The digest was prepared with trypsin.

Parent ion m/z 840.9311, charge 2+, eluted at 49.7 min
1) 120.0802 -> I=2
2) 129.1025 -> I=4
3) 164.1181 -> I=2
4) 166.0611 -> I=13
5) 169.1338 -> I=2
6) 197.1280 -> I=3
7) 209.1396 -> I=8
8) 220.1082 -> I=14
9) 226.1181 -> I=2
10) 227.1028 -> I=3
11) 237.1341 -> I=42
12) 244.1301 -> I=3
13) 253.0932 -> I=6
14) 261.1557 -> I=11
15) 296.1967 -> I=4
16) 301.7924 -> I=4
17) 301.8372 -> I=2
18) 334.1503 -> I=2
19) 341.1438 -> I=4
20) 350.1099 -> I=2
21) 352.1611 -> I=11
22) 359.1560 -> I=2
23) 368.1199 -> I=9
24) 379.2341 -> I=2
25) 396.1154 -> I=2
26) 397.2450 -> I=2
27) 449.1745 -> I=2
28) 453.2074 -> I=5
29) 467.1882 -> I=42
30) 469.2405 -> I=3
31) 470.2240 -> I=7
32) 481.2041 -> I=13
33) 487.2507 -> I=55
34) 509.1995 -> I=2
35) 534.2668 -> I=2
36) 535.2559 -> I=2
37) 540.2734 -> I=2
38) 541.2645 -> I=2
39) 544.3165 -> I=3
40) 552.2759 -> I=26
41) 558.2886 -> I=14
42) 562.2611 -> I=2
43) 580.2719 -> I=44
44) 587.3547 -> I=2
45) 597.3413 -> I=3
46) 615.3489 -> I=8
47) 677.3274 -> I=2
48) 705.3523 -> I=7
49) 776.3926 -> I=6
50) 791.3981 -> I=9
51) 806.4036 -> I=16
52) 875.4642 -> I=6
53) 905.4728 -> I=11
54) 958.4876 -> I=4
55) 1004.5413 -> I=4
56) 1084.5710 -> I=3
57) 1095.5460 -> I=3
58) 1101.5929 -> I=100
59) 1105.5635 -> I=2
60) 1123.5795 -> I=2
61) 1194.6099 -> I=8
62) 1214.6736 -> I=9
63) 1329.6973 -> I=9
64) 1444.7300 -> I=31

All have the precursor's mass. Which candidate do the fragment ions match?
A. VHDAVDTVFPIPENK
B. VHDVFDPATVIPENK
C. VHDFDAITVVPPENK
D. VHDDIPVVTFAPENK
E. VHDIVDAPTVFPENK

Option D. b and y ions matched in the spectrum: 9 for A, 9 for B, 8 for C, 21 for D and 8 for E.

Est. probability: 0.99
Fragment matches: {"y10": 1101.5929, "y4": 487.2507, "b5": 580.2719, "b4": 467.1882, "b2": 237.1341, "y13": 1444.7300, "a5": 552.2759, "y7": 806.4036, "y5": 558.2886, "internal HDDI": 481.2041, "b3": 352.1611, "y2": 261.1557, "y8": 905.4728, "y14^2": 791.3981, "y12": 1329.6973, "internal HDD": 368.1199, "y11": 1214.6736, "b11": 1194.6099, "a2": 209.1396, "internal PVVTFA": 615.3489, "y6": 705.3523, "y4-NH3": 470.2240, "b7": 776.3926, "internal HD": 253.0932, "b8": 875.4642, "internal PEN": 341.1438, "internal PVV": 296.1967, "y1-H2O": 129.1025, "y9": 1004.5413, "y4-H2O": 469.2405, "internal PV": 197.1280, "y10-NH3": 1084.5710, "internal PE": 227.1028, "y2-NH3": 244.1301, "internal PVVTF": 544.3165, "b4-H2O": 449.1745, "b10": 1123.5795, "b5-H2O": 562.2611, "b6": 677.3274, "b10-H2O": 1105.5635, "y5-H2O": 540.2734, "b3-H2O": 334.1503, "y5-NH3": 541.2645, "imm. F": 120.0802, "internal PVVT": 397.2450, "internal PV-CO": 169.1338}